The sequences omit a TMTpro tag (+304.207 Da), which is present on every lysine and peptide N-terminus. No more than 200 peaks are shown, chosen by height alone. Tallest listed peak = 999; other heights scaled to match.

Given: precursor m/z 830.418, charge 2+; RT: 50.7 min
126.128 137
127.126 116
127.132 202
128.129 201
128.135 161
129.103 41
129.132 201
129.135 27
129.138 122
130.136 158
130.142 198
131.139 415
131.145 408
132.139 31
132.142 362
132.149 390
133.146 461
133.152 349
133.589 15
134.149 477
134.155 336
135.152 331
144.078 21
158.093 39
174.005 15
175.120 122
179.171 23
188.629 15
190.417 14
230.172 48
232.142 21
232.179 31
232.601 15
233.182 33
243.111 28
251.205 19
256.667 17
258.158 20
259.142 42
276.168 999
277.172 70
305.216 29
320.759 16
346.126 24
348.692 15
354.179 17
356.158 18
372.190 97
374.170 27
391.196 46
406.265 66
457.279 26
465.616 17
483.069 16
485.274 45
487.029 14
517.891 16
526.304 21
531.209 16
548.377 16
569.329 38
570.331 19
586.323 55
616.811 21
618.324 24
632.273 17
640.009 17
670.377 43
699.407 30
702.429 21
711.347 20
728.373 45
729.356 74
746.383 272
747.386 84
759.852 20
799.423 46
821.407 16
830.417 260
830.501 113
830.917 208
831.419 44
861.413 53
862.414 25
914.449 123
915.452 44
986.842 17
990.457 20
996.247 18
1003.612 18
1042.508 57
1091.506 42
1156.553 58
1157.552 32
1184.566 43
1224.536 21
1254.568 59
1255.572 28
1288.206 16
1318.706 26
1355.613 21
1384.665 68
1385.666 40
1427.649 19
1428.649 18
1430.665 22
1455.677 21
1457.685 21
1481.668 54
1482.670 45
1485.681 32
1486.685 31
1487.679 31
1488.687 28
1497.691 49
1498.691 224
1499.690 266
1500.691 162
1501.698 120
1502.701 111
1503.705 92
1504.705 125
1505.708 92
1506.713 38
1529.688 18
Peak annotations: {"175.120": "y1 +R", "276.168": "y2 +T", "391.196": "y3 +D", "618.324": "y6 +GGI", "746.383": "y7 +Q", "861.413": "y8 +D", "990.457": "y9 +E", "1091.506": "y10 +T", "1254.568": "y11 +Y", "406.265": "b1 +T", "569.329": "b2 +Y", "670.377": "b3 +T", "799.423": "b4 +E", "914.449": "b5 +D", "1042.508": "b6 +Q", "1156.553": "b8 +GG", "1384.665": "b10 +ID", "158.093": "y1-NH3", "258.158": "y2-H2O", "259.142": "y2-NH3", "374.170": "y3-NH3", "728.373": "y7-H2O", "729.356": "y7-NH3", "821.407": "precursor-H2O^2", "830.417": "precursor^2", "243.111": "QGG internal", "346.126": "TED internal", "305.216": "intact tag", "126.128": "reporter", "127.126": "reporter", "127.132": "reporter", "128.129": "reporter", "128.135": "reporter", "129.132": "reporter", "129.135": "reporter", "129.138": "reporter", "130.136": "reporter", "130.142": "reporter", "131.139": "reporter", "131.145": "reporter", "132.139": "reporter", "132.142": "reporter", "132.149": "reporter", "133.146": "reporter", "133.152": "reporter", "134.149": "reporter", "134.155": "reporter", "135.152": "reporter", "277.172": "y2 iso1", "570.331": "b2 iso1", "747.386": "y7 iso1", "830.917": "precursor^2 iso1", "831.419": "precursor^2 iso2", "862.414": "y8 iso1", "915.452": "b5 iso1", "1157.552": "b8 iso1", "1255.572": "y11 iso1", "1385.666": "b10 iso1"}
Peptide matches:
  TYTEDQGGIDTR (confidence 0.99)
Modified residues: only the fixed ones
Molecular formula: C63[13C]7H111N17[15N]2O27
Matched intensity: 75%
Bonds covered: 10 of 11
Species: Mus musculus
Observed mass: 1658.821 Da
Order taken from the database: none

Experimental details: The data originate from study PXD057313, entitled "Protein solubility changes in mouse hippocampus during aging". Sample origin: Mus musculus. Recorded for this sample: run type: fraction series; material: hippocampus; fraction: 14. Protease: trypsin. MS/MS on Orbitrap Exploris 480, fragmentation by HCD.